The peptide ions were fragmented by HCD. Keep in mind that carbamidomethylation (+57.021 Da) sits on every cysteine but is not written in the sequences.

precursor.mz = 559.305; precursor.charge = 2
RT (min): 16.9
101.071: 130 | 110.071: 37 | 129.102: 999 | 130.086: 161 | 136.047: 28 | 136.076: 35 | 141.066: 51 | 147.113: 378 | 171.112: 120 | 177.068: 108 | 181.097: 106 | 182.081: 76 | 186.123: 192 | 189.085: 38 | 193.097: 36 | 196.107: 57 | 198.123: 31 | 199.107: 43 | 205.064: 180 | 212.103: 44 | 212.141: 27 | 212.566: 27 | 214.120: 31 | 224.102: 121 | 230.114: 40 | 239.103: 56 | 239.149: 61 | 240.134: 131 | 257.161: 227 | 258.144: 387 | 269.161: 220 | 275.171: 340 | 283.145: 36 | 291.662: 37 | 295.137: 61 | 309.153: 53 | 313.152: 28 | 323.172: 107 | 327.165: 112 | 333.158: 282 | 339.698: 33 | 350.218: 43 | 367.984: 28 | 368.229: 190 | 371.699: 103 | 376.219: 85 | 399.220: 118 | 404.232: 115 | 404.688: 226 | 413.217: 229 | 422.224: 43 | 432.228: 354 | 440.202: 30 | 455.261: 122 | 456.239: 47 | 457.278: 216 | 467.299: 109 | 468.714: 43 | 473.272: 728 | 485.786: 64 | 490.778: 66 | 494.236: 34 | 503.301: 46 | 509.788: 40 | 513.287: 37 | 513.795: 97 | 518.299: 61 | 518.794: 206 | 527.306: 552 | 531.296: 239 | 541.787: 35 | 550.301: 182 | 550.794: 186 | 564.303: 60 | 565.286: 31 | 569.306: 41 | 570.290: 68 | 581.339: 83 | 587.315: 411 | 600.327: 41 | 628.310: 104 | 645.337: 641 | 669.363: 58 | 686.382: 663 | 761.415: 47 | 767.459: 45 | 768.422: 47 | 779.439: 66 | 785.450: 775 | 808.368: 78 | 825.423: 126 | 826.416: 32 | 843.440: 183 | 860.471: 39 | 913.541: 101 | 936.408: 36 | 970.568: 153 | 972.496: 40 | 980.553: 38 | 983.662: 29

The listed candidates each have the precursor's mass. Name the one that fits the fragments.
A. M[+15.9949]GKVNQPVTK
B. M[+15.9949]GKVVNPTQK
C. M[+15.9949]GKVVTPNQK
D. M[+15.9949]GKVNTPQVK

(B)
The b and y ion matches total 10 for A, 20 for B, 15 for C and 10 for D.

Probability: 99%
Marked peaks: y1 (147.113) | y2 (275.171) | y3 (376.219) | y4 (473.272) | y5 (587.315) | y6 (686.382) | y7 (785.450) | y8 (913.541) | y8^2 (457.278) | y9 (970.568) | y9^2 (485.786) | b2 (205.064) | b3 (333.158) | b4 (432.228) | b5 (531.296) | b6 (645.337) | b6^2 (323.172) | b7^2 (371.699) | b8 (843.440) | b8^2 (422.224) | y1-18 (129.102) | y1-17 (130.086) | y2-18 (257.161) | y2-17 (258.144) | y4-18 (455.261) | y5-18 (569.306) | y5-17 (570.290) | y6-17 (669.363) | y7-17 (768.422) | b2-64 (141.066) | b3-64 (269.161) | b4-64 (368.229) | b5-64 (467.299) | b5-18 (513.287) | b6-64 (581.339) | b6-17 (628.310) | b8-64 (779.439) | b8-18 (825.423) | b8-17 (826.416) | b8-18^2 (413.217) | a2 (177.068) | a4 (404.232) | a5 (503.301) | prec-64^2 (527.306) | prec-18^2 (550.301) | prec-17^2 (550.794) | internal PT-28 (171.112) | internal PT-18 (181.097) | internal GK (186.123) | internal PT (199.107) | internal NP (212.103) | internal VN (214.120) | internal TQ (230.114) | internal NPT-18 (295.137) | internal PTQ-18 (309.153) | internal NPT (313.152) | internal PTQ (327.165) | Imm-Q (101.071)